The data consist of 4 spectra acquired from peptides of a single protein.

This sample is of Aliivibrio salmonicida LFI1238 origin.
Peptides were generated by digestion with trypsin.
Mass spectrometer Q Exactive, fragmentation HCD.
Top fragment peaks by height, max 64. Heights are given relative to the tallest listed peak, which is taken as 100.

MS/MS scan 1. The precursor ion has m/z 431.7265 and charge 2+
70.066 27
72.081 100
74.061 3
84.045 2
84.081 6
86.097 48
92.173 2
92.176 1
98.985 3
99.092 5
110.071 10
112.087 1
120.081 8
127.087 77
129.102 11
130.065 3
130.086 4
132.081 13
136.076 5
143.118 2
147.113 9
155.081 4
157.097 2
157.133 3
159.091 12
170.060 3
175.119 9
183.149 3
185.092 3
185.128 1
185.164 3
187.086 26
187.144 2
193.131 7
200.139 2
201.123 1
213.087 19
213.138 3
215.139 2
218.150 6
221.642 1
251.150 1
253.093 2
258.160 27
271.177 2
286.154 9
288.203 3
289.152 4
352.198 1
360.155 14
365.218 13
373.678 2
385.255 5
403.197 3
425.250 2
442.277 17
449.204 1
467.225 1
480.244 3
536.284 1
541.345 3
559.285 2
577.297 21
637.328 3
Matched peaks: y1 147.113, y2 218.150, y3 365.218, y4 480.244, y5 577.297, y5^2 289.152, b2 286.154, y1-H2O 129.102, y1-NH3 130.086, y2-H2O 200.139, y2-NH3 201.123, y5-H2O 559.285, y6-NH3^2 373.678, a2 258.160, internal PD-CO 185.092, internal PD 213.087, internal PDF 360.155, imm(P) 70.066, imm(V) 72.081, imm(K-NH3) 84.081, imm(F) 120.081, imm(W) 159.091
Candidate: VWPDFAK
Assignment confidence: 98%

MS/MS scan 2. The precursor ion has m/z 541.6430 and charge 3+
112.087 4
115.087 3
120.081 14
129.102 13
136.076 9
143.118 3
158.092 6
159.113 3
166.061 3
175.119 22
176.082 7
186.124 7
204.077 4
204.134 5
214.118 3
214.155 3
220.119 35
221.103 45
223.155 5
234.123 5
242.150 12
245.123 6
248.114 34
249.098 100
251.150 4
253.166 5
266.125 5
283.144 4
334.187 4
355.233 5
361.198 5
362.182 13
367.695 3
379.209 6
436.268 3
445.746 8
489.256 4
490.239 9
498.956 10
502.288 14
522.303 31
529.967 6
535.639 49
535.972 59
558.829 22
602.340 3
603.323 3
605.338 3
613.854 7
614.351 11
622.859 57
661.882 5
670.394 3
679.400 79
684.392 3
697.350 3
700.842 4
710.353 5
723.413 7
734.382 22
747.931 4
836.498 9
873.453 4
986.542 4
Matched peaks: y1 175.119, y4 522.303, y6 734.382, y6^2 367.695, y7^2 445.746, y8^2 502.288, y9^2 558.829, y10^2 622.859, y11^2 679.400, y12^2 747.931, y12^3 498.956, b2 266.125, b3 379.209, y1-NH3 158.092, y2-NH3 245.123, y7-NH3 873.453, y8-NH3 986.542, y10-H2O^2 613.854, y10-NH3^2 614.351, y11-H2O^2 670.394, b2-H2O 248.114, b2-NH3 249.098, b3-H2O 361.198, b3-NH3 362.182, b4-H2O 489.256, b4-NH3 490.239, b5-H2O 602.340, b5-NH3 603.323, b7-H2O^2 436.268, precursor-H2O^3 535.639, precursor-NH3^3 535.972, internal IQ-CO 214.155, internal HI-CO 223.155, internal IQ 242.150, internal HI 251.150, internal IQL 355.233, imm(R-NH3) 112.087, imm(F) 120.081
Candidate: QHIQLIRPDFLSR
Assignment confidence: 99%

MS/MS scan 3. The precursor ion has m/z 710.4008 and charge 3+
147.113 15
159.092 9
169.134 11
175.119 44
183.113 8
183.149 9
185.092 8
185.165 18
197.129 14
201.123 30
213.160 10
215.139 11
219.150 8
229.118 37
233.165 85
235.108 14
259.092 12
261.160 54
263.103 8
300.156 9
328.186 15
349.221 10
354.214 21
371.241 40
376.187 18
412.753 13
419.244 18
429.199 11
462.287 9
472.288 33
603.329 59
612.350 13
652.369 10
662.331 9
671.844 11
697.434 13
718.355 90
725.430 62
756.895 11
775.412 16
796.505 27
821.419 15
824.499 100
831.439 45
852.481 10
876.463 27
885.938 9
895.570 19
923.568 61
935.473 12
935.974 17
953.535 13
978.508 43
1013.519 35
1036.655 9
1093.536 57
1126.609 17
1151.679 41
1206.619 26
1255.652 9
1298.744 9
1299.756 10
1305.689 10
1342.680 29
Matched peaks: y1 175.119, y3 371.241, y4 472.288, y5 603.329, y6 718.355, y7 831.439, y8 978.508, y9 1093.536, y10 1206.619, y11 1305.689, b6 612.350, b7 725.430, b8 824.499, b8^2 412.753, b9 923.568, b9^2 462.287, b10 1036.655, b11 1151.679, b12 1298.744, y3-NH3 354.214, a7 697.434, a8 796.505, a9 895.570, internal PV-CO 169.134, internal LV-CO 185.165, internal PV 197.129, internal DL-CO 201.123, internal LV 213.160, internal DL 229.118, internal FI-CO 233.165, internal DF-CO 235.108, internal FI 261.160, internal DF 263.103, internal VID 328.186, internal IDF 376.187, b12 M+1 1299.756
Candidate: LRDLGGLVVIDFIDMTPVR
Assignment confidence: 99%

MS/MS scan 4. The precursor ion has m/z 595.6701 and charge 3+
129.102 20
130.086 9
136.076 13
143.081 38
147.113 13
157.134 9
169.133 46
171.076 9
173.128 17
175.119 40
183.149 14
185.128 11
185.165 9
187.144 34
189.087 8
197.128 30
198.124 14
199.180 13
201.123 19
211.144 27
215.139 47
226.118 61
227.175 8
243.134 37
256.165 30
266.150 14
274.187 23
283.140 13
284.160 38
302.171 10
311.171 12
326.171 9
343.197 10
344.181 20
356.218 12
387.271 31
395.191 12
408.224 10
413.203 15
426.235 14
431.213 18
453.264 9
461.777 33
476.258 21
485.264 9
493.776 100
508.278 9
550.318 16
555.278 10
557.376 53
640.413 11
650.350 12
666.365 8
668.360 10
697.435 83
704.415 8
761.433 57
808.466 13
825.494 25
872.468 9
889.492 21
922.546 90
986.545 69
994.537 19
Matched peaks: y1 175.119, y2 274.187, y3 387.271, y5 557.376, y6 704.415, y7 761.433, y8 889.492, y9 986.545, y9^2 493.776, y10^2 550.318, b2 143.081, b3 256.165, b4 343.197, y6-CH4SO 640.413, y7-CH4SO 697.435, y8-CH4SO 825.494, y8-NH3 872.468, y9-CH4SO 922.546, y9-CH4SO^2 461.777, y9-NH3^2 485.264, b5-H2O 426.235, b7-H2O 668.360, internal PQG 283.140, internal LST-H2O 284.160, internal LST 302.171, internal TLE-H2O 326.171, internal TLE 344.181, internal LEL 356.218, internal STLE 431.213
Candidate: AALSTLELPQGM[Oxidation]GLIVR
Assignment confidence: 99%

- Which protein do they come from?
  Ribonuclease E (rne, B6EIZ2).

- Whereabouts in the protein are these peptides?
  AALSTLELPQGMGLIVR (153-169), QHIQLIRPDFLSR (242-254), LRDLGGLVVIDFIDMTPVR (335-353), VWPDFAK (814-820).

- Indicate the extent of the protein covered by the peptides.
  Together they cover 56 out of 1015 residues (6%).